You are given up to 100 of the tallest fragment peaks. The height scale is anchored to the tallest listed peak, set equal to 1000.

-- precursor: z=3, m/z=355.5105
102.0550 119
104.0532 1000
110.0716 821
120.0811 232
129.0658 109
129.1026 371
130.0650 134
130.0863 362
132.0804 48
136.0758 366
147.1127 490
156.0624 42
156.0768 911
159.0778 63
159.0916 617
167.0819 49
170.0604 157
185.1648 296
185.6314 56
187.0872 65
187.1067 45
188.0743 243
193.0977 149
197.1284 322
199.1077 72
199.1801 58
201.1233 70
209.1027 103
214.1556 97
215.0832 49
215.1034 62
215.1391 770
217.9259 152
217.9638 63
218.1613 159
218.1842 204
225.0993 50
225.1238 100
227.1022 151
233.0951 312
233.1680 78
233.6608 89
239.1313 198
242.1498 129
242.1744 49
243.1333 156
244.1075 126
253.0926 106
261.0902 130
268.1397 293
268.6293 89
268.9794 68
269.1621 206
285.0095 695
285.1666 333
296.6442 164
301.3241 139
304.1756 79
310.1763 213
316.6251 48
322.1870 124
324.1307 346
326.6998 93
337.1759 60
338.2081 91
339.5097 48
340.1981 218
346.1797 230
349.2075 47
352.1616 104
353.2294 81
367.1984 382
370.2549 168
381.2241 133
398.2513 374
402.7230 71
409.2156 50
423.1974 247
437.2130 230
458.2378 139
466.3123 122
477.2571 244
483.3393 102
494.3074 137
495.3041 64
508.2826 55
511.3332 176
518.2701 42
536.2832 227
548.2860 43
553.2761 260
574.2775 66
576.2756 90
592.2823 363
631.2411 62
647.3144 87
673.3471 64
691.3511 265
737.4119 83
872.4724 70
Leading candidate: MEIVDHALH (confident)
Modifications: none; Formula: C46H73N13O14S; Theoretical neutral mass: 1063.5121 Da; Share of listed intensity explained: 35%; Bond coverage: 7 of 8; Neutral mass: 1063.510 Da; Order not fixed by the main ion series: M1-E2
Peak identities:
immonium E: 102.0550
immonium M: 104.0532
immonium H: 110.0716
y1: 156.0768
a2: 233.0951
y4++: 239.1313
b2: 261.0902
y2: 269.1621
y5++: 296.6442
y3-H2O: 322.1870
DHA internal: 324.1307
y6-H2O++: 337.1759
y3: 340.1981
y6++: 346.1797
VDH internal: 352.1616
y7++: 402.7230
VDHA internal: 423.1974
DHAL internal: 437.2130
y8-H2O++: 458.2378
y4: 477.2571
y5-H2O: 574.2775
y5: 592.2823
y6-H2O: 673.3471
y6: 691.3511

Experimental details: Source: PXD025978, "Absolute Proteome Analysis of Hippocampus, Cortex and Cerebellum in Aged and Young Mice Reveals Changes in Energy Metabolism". Sample origin: Mus musculus. Experimental condition: strain: C57BL/10J; extract: SDS lysate, MED FASP LysC and trypsin digest. The protease here was trypsin. Instrument and fragmentation method: Q Exactive HF, HCD.